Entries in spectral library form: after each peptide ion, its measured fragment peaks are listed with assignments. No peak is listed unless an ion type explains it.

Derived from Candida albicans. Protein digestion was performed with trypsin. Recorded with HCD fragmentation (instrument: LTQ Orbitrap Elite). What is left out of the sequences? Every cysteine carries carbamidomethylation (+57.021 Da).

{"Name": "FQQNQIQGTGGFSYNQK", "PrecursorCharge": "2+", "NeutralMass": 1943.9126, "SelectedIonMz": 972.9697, "masses": [101.0716, 120.0817, 129.1032, 130.0877, 136.0766, 147.1142, 216.0994, 257.1620, 258.1469, 259.1115, 275.1749, 276.1356, 371.1706, 372.1898, 389.2161, 404.1983, 484.2595, 500.2298, 518.2441, 535.2639, 552.2864, 629.2678, 639.3165, 786.3921, 843.4108, 900.4330, 1001.4766, 1058.4948, 1169.5334, 1186.5568, 1299.6433], "heights": [42, 100, 37, 17, 52, 26, 15, 13, 12, 14, 16, 46, 25, 16, 40, 27, 41, 9, 15, 19, 25, 13, 29, 9, 17, 29, 14, 67, 49, 21, 23], "ion": ["Imm-Q", "Imm-F", "y1-H2O", "y1-NH3", "Imm-Y", "y1", "int(GTG)", "y2-H2O", "y2-NH3", "b2-NH3", "y2", "b2", "int(QQN)", "y3-NH3", "y3", "b3", "int(QNQI)", "b4-H2O", "b4", "y4-NH3", "y4", "b5-NH3", "y5", "y6", "y7", "y8", "y9", "y10", "y11-NH3", "y11", "y12"]}
How sure: 0.99

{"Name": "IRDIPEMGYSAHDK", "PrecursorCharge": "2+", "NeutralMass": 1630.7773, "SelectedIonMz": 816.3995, "masses": [110.0722, 129.1031, 130.0872, 136.0765, 147.1136, 244.1310, 253.1676, 262.1412, 270.1944, 324.1318, 368.1959, 385.2215, 399.2007, 411.1659, 498.3066, 557.2662, 685.8336, 724.4031, 743.3481, 743.8484, 777.3618, 807.3955, 855.4446, 908.3999, 912.4642, 1075.5272, 1134.5645, 1162.5629, 1205.6090, 1233.6038, 1370.6539], "heights": [100, 21, 9, 19, 26, 6, 13, 26, 6, 5, 12, 23, 34, 7, 14, 18, 9, 17, 28, 29, 7, 17, 9, 7, 13, 11, 26, 9, 37, 38, 8], "ion": ["Imm-H", "y1-H2O", "y1-NH3", "Imm-Y", "y1", "y2-H2O", "b2-NH3", "y2", "b2", "int(AHD)", "b3-NH3", "b3", "y3", "int(SAHD)", "b4", "y5", "b12 2+", "b6", "b13 2+", "b13 2+ isotope", "y7", "precursor-H2O 2+", "b7", "y8", "b8", "b9", "a10", "b10", "a11", "b11", "b12"]}
How sure: 0.99

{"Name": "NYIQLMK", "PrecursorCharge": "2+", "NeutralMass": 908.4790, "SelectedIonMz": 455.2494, "masses": [101.0720, 104.0539, 129.1032, 130.0872, 136.0766, 147.1137, 250.1201, 260.1443, 261.0883, 278.1154, 278.1549, 355.2358, 373.1907, 391.1991, 391.2404, 405.2145, 486.2795, 501.2909, 502.2731, 519.3003, 632.3840, 795.4449], "heights": [10, 52, 37, 27, 100, 49, 99, 5, 7, 11, 39, 25, 7, 3, 29, 8, 3, 15, 34, 28, 39, 7], "ion": ["Imm-Q", "Imm-M", "y1-H2O", "y1-NH3", "Imm-Y", "y1", "a2", "y2-H2O", "b2-NH3", "b2", "y2", "int(IQL)", "b3-H2O", "b3", "y3", "int(YIQ)", "int(IQLM)", "y4-H2O", "y4-NH3", "y4", "y5", "y6"]}
How sure: 0.99